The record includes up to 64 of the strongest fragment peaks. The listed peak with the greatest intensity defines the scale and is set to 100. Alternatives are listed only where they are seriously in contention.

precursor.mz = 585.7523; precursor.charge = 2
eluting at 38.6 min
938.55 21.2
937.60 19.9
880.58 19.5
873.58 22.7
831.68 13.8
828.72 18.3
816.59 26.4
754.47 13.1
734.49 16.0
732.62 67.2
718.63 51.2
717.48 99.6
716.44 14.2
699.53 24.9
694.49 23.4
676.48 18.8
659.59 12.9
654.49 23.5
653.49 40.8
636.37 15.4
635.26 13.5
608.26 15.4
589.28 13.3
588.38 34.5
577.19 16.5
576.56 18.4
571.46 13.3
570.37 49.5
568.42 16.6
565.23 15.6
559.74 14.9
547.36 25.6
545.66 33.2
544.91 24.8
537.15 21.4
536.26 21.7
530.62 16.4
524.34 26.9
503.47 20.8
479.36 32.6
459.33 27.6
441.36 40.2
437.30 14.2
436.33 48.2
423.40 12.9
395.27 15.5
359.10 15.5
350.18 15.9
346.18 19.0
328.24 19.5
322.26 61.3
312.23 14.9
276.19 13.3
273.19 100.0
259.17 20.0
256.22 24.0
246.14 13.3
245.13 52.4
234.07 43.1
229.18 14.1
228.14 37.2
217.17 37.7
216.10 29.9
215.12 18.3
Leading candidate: M(+15.99)PTLEEYGTN (very high)
Elemental formula: C49H75N11O20S
Calculated mass: 1169.4911 Da
Mass error: -0.9 ppm
Intensity explained: 31%
Bond coverage: 7 of 9
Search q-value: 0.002
Residues whose order the peaks leave open: M1-P2, T9-N10
Interpreted peaks: 717.48 is b6; 245.13 is b2; 718.63 is b6 iso1; 570.37 is b5-H2O; 234.07 is y2; 441.36 is b4-H2O; 217.17 is a2; 588.38 is b5; 459.33 is b4; 937.60 is b8; 328.24 is b3-H2O; 880.58 is b7; 346.18 is b3; 571.46 is b5-H2O iso1; 589.28 is b5 iso1

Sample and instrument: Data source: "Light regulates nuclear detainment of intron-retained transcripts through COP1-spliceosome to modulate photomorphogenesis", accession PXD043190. This sample is of Arabidopsis thaliana origin. Recorded for this sample: genotype: DCS4 overexpression (Flag tag); treatment: immunoprecipitation bait DCS4 (Flag tag). Enzyme used for proteolysis: trypsin. MS/MS on Orbitrap Fusion, fragmentation by HCD. The fragment scans are low resolution (about ±0.5 m/z).